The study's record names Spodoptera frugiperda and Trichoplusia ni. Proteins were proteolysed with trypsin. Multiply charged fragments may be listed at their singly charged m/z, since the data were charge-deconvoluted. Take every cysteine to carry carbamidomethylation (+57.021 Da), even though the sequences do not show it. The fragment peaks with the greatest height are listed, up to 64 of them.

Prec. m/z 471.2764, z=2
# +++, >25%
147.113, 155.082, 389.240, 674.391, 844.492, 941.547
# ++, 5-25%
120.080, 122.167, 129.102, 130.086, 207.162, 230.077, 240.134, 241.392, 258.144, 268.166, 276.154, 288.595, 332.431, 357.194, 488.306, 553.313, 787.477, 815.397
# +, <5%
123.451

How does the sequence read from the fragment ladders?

Taking the precursor at m/z 471.2764 with its charge of 2+, we get a neutral mass of 940.538 Da.

y-ion series, C-terminus onward, starting at 19.018 (water plus a proton):
y1 147.113: +128.095 = K
y2 276.154: +129.041 = E
y3 389.240: +113.086 = L/I
y4 488.306: +99.066 = V
y5 674.391: +186.085 = W
y6 787.477: +113.086 = L/I
y7 844.492: +57.015 = G
Subtracting the last y ion from MH+: 97.05 = P

The b ions, taken from the N-terminus, build up from a proton (1.007):
b2 155.082: +154.075 = a gap that fits G + P (order open)
b3 268.166: +113.084 = L/I
b5 553.313: +285.147 = a gap that fits E + R, or V + W (order open)
The last b ion falls 370.22 short of MH+ minus water, which corresponds to a gap, not read here

Matched to PGLWVLEK, 940.538 Da calc. These steps cannot tell L from I.

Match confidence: very high
Peaks accounted for:
y1-H2O: 129.102
y1-NH3: 130.086
y1: 147.113
b2: 155.082
y2-H2O: 258.144
b3: 268.166
y2: 276.154
int GLW: 357.194
y3: 389.240
y4: 488.306
b5: 553.313
y5: 674.391
y6: 787.477
y7: 844.492
p: 941.547